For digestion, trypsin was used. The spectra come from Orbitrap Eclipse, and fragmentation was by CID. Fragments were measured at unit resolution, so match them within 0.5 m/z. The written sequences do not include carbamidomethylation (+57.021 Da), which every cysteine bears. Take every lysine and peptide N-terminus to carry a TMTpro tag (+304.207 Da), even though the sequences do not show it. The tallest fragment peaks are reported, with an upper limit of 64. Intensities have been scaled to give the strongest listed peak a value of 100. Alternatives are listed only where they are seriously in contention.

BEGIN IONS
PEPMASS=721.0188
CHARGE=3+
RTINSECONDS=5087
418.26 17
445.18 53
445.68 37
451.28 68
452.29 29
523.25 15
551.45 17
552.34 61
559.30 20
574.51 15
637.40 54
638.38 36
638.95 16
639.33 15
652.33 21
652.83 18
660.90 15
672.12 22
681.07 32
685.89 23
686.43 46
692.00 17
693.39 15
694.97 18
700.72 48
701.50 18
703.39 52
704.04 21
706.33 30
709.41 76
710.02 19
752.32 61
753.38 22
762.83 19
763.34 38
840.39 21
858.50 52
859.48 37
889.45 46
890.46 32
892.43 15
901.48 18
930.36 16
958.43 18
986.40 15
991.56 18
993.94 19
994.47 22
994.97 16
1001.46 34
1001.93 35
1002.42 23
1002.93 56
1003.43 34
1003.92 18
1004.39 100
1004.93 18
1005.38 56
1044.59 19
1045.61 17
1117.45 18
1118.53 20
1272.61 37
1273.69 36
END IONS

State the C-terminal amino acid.
Residue: arginine (R).

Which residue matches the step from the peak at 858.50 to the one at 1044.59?
Difference 186.09, in line with tryptophan (W) (residue mass 186.08).

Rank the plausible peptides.
FFGTTWLDHDNGYGAR
Match probability: 0.99

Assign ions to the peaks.
445.18: y8++, 523.25: y5+, 559.30: y10++, 637.40: y6+, 652.33: y11++, 752.32: y7+, 763.34: b10++, 858.50: b5+, 859.48: b5+ 13C, 889.45: y8+, 890.46: y8+ 13C, 958.43: b14++, 986.40: y9-H2O+, 993.94: b15++, 1004.39: y9+, 1044.59: b6+, 1117.45: y10+, 1272.61: b8+, 1273.69: b8+ 13C

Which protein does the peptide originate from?
Membrane protein (KY5_4519, A0A291QDG0), residues 19 to 34.

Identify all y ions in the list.
y5, y6, y7, y8, y9, y10 and y11.